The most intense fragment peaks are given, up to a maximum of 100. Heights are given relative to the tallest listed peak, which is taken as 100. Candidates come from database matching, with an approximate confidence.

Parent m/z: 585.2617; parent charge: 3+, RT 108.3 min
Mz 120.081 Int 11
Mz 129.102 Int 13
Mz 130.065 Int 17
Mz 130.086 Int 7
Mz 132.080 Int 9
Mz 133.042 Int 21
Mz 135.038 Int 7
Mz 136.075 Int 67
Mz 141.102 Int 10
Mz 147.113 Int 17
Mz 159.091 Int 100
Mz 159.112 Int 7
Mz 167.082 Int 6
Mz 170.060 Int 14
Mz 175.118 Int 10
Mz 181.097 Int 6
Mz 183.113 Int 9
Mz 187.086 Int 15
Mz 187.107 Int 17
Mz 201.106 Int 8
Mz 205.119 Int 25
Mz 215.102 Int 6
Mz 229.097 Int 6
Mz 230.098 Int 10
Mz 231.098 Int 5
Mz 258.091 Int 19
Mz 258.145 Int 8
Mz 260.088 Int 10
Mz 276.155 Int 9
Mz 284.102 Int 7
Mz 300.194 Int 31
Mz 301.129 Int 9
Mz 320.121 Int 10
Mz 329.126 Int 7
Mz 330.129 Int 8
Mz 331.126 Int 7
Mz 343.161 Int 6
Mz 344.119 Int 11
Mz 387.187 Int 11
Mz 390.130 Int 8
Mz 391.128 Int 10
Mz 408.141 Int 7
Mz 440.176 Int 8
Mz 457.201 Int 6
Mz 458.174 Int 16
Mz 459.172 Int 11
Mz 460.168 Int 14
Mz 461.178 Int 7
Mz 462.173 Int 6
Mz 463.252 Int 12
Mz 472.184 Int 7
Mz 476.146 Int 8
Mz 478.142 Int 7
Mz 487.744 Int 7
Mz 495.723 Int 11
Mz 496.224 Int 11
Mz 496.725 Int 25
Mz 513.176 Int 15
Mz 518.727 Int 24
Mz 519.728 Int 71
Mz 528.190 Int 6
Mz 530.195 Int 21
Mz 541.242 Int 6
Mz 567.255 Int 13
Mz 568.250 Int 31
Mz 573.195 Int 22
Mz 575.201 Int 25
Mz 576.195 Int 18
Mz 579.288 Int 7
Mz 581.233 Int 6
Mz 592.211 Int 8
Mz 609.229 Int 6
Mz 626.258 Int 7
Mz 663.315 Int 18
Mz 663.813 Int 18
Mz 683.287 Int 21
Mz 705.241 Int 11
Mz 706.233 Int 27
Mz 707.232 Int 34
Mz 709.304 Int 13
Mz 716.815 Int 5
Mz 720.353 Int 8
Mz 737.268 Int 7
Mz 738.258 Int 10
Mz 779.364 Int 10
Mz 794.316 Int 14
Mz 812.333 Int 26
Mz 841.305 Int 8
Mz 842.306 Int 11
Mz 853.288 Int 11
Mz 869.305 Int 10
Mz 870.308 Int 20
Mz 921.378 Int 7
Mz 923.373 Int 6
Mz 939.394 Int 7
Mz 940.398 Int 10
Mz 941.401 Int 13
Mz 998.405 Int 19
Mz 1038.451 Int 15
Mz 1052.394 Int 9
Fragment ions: y1 at 147.113, y2 at 276.155, y5 at 683.287, y6 at 812.333, y7 at 998.405, b2 at 301.129, b4 at 530.195, y1-H2O at 129.102, y1-NH3 at 130.086, y2-H2O at 258.145, y3-H2O at 387.187, y6-H2O at 794.316, b2-NH3 at 284.102, b4-NH3 at 513.176, b5-NH3 at 626.258, int(NDL) at 343.161, int(NND) at 344.119, int(EDY-H2O) at 390.130, int(EDY) at 408.141, int(NNDL) at 457.201, immonium Y at 136.075, immonium W at 159.091
Top candidate: WNNDLLWEDYEEK 99%
Modified residues: none
Backbone bonds with an ion: 7 of 12
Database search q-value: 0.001
Source protein: Bridging integrator 2 (BIN2, Q9UBW5)
Protein positions: 104-116
Precursor neutral mass: 1752.763 Da
Termini: one end was not made by the enzyme
Order not shown by the fragments: W1-N2, N3-D4, D9-E11

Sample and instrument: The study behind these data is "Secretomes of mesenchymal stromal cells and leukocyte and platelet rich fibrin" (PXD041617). Taxonomy: Homo sapiens. Conditions of this sample: material: L-PRF conditioned medium; extract: conditioned medium, 3 kDa ultrafiltration. Peptides were generated by digestion with trypsin. Spectra were recorded on LTQ Orbitrap Elite using HCD fragmentation.